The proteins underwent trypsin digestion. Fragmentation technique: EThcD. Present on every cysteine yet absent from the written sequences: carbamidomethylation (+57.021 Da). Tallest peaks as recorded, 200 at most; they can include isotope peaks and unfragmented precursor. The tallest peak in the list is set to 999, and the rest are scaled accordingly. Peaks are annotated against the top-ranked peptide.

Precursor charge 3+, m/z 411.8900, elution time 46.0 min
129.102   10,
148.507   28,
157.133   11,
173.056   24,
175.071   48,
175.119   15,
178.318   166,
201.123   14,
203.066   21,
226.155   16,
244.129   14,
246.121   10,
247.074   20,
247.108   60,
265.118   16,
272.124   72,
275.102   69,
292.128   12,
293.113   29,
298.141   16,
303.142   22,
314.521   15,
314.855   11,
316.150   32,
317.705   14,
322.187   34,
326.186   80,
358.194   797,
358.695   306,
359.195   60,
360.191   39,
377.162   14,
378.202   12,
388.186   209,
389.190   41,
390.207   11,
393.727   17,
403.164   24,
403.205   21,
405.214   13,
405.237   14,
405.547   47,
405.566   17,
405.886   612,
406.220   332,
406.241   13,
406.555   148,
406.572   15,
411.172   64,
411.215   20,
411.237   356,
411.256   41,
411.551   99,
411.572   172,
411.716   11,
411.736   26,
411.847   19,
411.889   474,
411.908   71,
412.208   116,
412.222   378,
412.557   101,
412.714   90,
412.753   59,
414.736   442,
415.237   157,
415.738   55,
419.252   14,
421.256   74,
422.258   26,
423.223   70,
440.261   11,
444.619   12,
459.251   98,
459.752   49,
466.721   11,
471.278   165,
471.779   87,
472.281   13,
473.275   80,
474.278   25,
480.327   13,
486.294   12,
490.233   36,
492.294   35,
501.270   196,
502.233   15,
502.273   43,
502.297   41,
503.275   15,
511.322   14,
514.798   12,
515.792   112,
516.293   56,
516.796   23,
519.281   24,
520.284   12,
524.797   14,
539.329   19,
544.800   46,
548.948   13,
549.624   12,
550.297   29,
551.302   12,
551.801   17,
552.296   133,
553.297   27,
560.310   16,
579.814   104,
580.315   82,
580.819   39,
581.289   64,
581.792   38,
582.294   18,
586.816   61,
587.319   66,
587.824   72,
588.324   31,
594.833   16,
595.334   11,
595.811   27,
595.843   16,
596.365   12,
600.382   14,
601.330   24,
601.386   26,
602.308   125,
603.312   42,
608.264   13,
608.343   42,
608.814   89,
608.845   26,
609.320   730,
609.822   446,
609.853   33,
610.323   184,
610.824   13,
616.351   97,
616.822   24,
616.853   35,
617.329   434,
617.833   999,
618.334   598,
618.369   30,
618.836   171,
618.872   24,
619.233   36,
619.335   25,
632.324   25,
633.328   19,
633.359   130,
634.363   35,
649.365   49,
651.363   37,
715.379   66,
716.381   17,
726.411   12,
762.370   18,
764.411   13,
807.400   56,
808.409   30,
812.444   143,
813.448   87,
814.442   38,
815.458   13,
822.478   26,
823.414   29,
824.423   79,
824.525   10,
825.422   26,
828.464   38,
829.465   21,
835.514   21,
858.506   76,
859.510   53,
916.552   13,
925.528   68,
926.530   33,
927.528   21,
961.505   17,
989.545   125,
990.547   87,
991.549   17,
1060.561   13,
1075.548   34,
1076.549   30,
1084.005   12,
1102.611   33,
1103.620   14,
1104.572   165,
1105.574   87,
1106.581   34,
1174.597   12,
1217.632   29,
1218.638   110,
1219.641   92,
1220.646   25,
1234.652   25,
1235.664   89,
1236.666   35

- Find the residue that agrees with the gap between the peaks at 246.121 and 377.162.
  It works out to 131.041, which fits methionine (M) (residue mass 131.040).

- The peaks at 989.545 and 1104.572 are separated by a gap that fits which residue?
  That is a gap of 115.027, so it matches aspartate (D) (residue mass 115.027).

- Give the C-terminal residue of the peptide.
  Lysine, symbol K.

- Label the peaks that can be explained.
  129.102  y1-H2O
226.155  PK internal
244.129  y2-H2O
246.121  z2
247.074  MD internal
265.118  a2
275.102  b2-H2O
293.113  b2
314.521  y8+++
314.855  y8+++ isotope
358.194  y6++
358.695  y6++ isotope
359.195  y6++ 2nd isotope
377.162  z3
378.202  a3
388.186  b3-H2O
389.190  b3-H2O isotope
405.886  parent-H2O+++
406.220  parent-H2O+++ isotope
406.555  parent-H2O+++ 2nd isotope
411.889  parent+++
412.222  parent+++ isotope
412.557  parent+++ 2nd isotope
414.736  y7++
415.237  y7++ isotope
415.738  y7++ 2nd isotope
423.223  c3
471.278  y8++
471.779  y8++ isotope
472.281  y8++ 2nd isotope
490.233  y4
501.270  b4-H2O
502.273  b4-H2O isotope
503.275  b4-H2O 2nd isotope
519.281  b4
520.284  b4 isotope
544.800  z9++
617.329  parent++
633.359  c5
634.363  c5 isotope
715.379  y6
716.381  y6 isotope
726.411  b6-H2O
812.444  z7
813.448  z7+H
828.464  y7
829.465  y7 isotope
858.506  c7
859.510  c7 isotope
925.528  z8
926.530  z8 isotope
927.528  z8 2nd isotope
989.545  c8
990.547  c8 isotope
991.549  c8 2nd isotope
1104.572  c9
1105.574  c9 isotope
1106.581  c9 2nd isotope

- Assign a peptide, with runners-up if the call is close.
  EYIIPKPMDK
How sure: 0.99